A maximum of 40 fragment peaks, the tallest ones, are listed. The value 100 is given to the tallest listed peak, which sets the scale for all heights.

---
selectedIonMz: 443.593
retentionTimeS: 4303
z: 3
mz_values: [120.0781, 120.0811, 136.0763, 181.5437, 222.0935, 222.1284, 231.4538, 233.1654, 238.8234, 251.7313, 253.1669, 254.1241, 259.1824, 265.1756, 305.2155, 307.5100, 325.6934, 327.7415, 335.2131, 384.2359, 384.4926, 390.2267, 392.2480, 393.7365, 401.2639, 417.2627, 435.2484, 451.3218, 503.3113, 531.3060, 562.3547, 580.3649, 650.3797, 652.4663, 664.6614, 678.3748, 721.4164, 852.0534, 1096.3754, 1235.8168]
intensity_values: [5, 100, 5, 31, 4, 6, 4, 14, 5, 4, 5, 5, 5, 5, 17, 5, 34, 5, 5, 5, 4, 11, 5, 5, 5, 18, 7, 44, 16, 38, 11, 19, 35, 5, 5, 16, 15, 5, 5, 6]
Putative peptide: FIRNFAEK[+304.2071]
Estimated confidence: 99%
Mods: a TMTpro tag on K8; Monoisotopic mass: 1327.7573 Da; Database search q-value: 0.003
Fragment matches: 120.0811: imm F, 451.3218: y1, 531.3060: b4, 650.3797: a5, 580.3649: y2, 417.2627: b3, 305.2155: cleaved tag, 678.3748: b5, 503.3113: a4, 233.1654: a2, 562.3547: y2-H2O, 384.2359: internal IRN

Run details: Organism(s): Mus musculus. Recorded for this sample: strain: Ts65Dn x B6C3F1 offspring; material: cerebral cortex synaptic fraction; extract: Triton-insoluble synaptic fraction. Digestion: trypsin. What were the spectra measured on? Orbitrap Fusion.